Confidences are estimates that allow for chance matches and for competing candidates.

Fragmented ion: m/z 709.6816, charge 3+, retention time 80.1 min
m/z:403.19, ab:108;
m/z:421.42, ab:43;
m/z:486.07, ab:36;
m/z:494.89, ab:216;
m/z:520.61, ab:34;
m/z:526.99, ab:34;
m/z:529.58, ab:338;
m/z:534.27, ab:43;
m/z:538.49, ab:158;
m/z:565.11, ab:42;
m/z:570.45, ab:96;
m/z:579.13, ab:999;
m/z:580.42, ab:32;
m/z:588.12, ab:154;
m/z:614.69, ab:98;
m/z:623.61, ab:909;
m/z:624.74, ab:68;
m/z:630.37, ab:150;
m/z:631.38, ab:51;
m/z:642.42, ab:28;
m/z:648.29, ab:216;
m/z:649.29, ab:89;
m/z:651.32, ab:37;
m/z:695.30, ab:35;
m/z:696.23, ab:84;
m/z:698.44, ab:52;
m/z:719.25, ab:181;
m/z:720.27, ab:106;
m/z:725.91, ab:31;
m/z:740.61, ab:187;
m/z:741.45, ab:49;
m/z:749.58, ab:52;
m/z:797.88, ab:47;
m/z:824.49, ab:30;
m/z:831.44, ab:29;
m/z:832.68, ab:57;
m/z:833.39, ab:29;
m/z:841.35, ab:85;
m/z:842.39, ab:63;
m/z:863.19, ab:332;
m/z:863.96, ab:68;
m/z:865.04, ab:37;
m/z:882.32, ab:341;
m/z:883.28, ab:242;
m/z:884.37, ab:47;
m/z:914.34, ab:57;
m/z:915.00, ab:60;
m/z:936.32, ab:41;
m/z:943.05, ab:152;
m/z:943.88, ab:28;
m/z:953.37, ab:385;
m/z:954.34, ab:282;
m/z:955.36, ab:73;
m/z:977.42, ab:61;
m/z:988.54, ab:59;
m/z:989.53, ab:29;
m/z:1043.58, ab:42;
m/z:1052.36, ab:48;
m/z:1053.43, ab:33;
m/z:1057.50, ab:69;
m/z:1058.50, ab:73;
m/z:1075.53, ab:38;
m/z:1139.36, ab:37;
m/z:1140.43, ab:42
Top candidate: [+229.1629]-AISEPNFSVAYANMC[+125.0477]R
Confidence: 0.99
Molecular formula: C90[13C]4H144N23[15N]O28S2
Theoretical neutral mass: 2126.0128 Da
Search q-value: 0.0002
Source protein: Eukaryotic translation initiation factor 4 gamma 1 (Eif4g1, Q6NZJ6)
Protein positions: 809-824
Organism: Mus musculus
Measured neutral mass: 2126.023 Da
Explained peaks:
  403.19 y2
  494.89 b7(2+)
  529.58 b8-18(2+)
  534.27 y3
  538.49 b8(2+)
  570.45 y9(2+)
  579.13 b9-18(2+)
  588.12 b9(2+)
  623.61 b10(2+)
  630.37 b4
  631.38 b4 M+1
  648.29 y4
  649.29 y4 M+1
  719.25 y5
  720.27 y5 M+1
  740.61 b12(2+) or y12-18(2+)
  841.35 b6
  863.19 b14(2+)
  882.32 y6
  883.28 y6 M+1
  936.32 y7-17
  953.37 y7
  954.34 y7 M+1
  988.54 b7
  989.53 b7 M+1
  1052.36 y8
  1053.43 y8 M+1
  1057.50 b8-18
  1075.53 b8

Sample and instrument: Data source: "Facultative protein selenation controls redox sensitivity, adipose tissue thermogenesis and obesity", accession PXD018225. Organism of origin: Mus musculus. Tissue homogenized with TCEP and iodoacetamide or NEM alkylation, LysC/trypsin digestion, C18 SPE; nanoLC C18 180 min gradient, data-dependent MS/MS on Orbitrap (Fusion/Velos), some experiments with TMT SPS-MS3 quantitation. Cleavage enzyme: trypsin. Spectra from LTQ Orbitrap Velos, fragmentation method CID. Fragment tolerance: 0.5 m/z.